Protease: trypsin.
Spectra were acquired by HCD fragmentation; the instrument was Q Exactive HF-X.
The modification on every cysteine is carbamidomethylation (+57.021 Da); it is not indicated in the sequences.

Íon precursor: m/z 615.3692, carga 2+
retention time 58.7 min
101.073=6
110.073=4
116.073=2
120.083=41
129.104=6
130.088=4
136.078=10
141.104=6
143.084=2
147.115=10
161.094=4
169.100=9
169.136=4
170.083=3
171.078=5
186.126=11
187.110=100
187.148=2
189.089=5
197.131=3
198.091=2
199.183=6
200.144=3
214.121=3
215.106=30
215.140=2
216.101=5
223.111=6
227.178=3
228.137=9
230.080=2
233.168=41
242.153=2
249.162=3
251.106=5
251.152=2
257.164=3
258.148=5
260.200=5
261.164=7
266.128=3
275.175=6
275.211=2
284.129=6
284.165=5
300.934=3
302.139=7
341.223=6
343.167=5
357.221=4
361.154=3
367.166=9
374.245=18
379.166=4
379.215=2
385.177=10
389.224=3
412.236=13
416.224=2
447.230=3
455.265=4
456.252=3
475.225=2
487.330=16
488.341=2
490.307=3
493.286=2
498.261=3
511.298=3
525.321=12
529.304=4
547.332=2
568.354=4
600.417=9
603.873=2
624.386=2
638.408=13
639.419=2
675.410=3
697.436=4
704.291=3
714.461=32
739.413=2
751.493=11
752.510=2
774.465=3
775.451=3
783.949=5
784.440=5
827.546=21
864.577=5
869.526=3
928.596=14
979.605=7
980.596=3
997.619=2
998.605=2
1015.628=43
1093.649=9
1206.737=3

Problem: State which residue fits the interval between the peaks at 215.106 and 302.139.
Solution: The spacing of 87.033 matches serine (S), whose residue mass is 87.032.

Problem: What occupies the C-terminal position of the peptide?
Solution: K (lysine).

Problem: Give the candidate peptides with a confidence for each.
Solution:
  N[+0.9840]VSTINLLNIK (confidence 0.98)

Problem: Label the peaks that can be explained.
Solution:
| m/z | ion |
|---|---|
| 187.110 | a2 |
| 1015.628 | y9 |
| 714.461 | y6 |
| 215.106 | b2 |
| 827.546 | y7 |
| 374.245 | y3 |
| 487.330 | y4 |
| 928.596 | y8 |
| 147.115 | y1 |
| 385.177 | b4-H2O |
| 600.417 | y5 |
| 228.137 | internal IN |
| 302.139 | b3 |
| 341.223 | internal INL |
| 284.129 | b3-H2O |
| 199.183 | internal LL-CO |
| 129.104 | y1-H2O |
| 171.078 | internal ST-H2O |
| 260.200 | y2 |
| 189.089 | internal ST |
| 357.221 | y3-NH3 |
| 455.265 | internal NLLN |
| 130.088 | y1-NH3 |
| 161.094 | internal ST-CO |
| 697.436 | y6-NH3 |
| 197.131 | internal TI-H2O |
| 498.261 | b5-H2O |
| 200.144 | internal IN-CO |
| 227.178 | internal LL |
| 187.148 | internal TI-CO |
| 998.605 | y9-NH3 |
| 215.140 | internal TI |
| 997.619 | y9-H2O |

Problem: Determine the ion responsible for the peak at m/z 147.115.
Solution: mz=147.115; ion=y1; description=the last residue (K), charge 1+